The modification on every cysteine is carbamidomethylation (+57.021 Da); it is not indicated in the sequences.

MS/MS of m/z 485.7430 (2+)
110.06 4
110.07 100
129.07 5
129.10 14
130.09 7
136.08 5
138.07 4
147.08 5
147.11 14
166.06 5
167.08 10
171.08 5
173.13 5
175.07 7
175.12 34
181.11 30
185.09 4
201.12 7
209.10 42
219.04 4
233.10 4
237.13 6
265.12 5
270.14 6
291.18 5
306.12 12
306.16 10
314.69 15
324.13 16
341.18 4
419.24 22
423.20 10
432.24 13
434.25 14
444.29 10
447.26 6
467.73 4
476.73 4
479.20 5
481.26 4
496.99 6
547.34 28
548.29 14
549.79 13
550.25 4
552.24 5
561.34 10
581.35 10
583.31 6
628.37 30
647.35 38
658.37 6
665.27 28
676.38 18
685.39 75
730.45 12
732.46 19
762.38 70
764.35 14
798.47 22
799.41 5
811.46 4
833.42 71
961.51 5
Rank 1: HADVELMR
Confidence: 0.99
Chemical formula: C40H67N13O13S
Monoisotopic mass: 969.4702 Da
Error: +1.3 ppm
Bond coverage: 7 of 7
Taxon: Homo sapiens
Order not shown by the fragments: none
Peak annotations: 110.07 imm H, 175.12 y1, 181.11 a2, 209.10 b2, 306.12 b3-H2O, 306.16 y2, 324.13 b3, 419.24 y3, 423.20 b4, 476.73 precursor-H2O²⁺, 548.29 y4, 552.24 b5, 647.35 y5, 762.38 y6, 833.42 y7

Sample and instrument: The sample analysed here came from Homo sapiens. Method used for fragmentation: HCD.